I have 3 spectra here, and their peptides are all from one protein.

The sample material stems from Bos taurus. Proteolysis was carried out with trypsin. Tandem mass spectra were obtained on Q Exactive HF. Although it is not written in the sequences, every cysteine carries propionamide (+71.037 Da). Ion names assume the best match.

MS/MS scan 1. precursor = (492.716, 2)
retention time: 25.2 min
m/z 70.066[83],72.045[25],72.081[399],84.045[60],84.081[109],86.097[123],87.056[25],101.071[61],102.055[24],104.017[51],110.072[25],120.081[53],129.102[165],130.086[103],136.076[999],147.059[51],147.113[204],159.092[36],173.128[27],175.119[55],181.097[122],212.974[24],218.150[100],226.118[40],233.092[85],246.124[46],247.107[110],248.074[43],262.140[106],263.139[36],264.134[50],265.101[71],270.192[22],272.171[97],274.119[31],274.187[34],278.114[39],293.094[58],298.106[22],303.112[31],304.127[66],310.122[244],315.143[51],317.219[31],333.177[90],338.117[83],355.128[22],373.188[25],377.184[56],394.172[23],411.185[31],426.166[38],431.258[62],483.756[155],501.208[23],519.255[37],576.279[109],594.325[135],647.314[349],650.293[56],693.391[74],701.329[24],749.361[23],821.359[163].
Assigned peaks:
84.08  K-NH3 immonium
129.10  y1-H2O
130.09  y1-NH3
136.08  Y immonium
147.11  y1
159.09  W immonium
262.14  y2
303.11  int CAG
310.12  a2
315.14  int AGW
333.18  y3
338.12  b2
411.19  y7++
519.26  y4
576.28  y5
647.31  y6
821.36  y7
Suggested sequence: YCAGWADK (99%)
Probable co-eluting peptide: QYVYNVAK (2+, m/z 492.76): y2 218.15, y3 317.22, y4 431.26, y5 594.33, y6 693.39

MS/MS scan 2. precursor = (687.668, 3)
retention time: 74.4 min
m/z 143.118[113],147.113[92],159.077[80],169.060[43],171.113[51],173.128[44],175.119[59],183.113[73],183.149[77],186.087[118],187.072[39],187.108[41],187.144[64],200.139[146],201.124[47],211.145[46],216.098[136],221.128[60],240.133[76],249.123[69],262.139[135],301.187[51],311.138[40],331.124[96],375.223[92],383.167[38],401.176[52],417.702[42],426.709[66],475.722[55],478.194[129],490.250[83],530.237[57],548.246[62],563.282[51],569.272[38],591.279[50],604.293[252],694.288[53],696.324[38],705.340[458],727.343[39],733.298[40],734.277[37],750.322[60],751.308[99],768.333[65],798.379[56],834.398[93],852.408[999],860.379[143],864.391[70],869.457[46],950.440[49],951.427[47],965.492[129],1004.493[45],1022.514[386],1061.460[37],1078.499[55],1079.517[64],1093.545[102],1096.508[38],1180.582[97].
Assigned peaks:
143.12  int GL-CO
147.11  y1
159.08  int SA
169.06  b2-NH3
171.11  int GL
173.13  int LS-CO
183.11  int LS-H2O
186.09  b2
201.12  int LS
216.10  int NT
221.13  int TF-CO
249.12  int TF
262.14  y2
311.14  int FY
331.12  int TND
375.22  y3
383.17  b4-H2O
401.18  b4
417.70  y7-H2O++
426.71  y7++
478.19  int FTND
490.25  y4
530.24  b5-H2O
548.25  b5
604.29  y5
694.29  b6-NH3
705.34  y6
750.32  b7-H2O
751.31  b7-NH3
768.33  b7
834.40  y7-H2O
852.41  y7
864.39  b8-NH3
950.44  b9-H2O
951.43  b9-NH3
965.49  y8
1022.51  y9
1078.50  b11-H2O
1093.55  y10
1096.51  b11
1180.58  y11
Suggested sequence: ANNTFYGLSAGIFTNDIDK (99%)

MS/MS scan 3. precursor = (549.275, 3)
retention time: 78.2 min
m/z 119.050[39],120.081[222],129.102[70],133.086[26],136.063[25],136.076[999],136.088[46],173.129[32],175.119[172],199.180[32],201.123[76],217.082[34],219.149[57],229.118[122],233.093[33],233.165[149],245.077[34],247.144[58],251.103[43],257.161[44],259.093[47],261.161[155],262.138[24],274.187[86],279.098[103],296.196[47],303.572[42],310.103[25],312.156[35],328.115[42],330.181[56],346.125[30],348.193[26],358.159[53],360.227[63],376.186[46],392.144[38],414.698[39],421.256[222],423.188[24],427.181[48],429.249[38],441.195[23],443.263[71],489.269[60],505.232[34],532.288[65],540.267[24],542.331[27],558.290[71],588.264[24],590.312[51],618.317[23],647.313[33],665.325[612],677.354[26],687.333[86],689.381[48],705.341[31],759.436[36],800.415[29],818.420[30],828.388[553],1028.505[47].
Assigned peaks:
120.08  F immonium
136.08  Y immonium
173.13  int SI-CO
175.12  y1
201.12  int SI
217.08  int ES
219.15  int FV-CO
229.12  int VE
233.17  a2
245.08  int DE
247.14  int FV
251.10  int YD-CO
257.16  y2-NH3
259.09  int EE
261.16  b2
274.19  y2
279.10  int YD
328.12  int EES-H2O
346.13  int EES
358.16  int VEE
360.23  b3
376.19  int FVE
392.14  int DEF
414.70  y6++
421.26  y3
489.27  b4
505.23  int FVEE
532.29  y4-H2O
618.32  b5
647.31  y5-H2O
665.33  y5
677.35  a6
687.33  b6-H2O
705.34  b6
800.42  b7-H2O
818.42  b7
828.39  y6
1028.51  y8
Suggested sequence: LFVEESIYDEFVR (99%)

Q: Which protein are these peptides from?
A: Aldehyde dehydrogenase 1A1 (ALDH1A1, P48644).

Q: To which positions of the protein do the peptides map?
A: YCAGWADK (132-139), LFVEESIYDEFVR (309-321), ANNTFYGLSAGIFTNDIDK (421-439).

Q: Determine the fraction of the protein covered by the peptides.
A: Out of 501 residues, 40; that is 8%.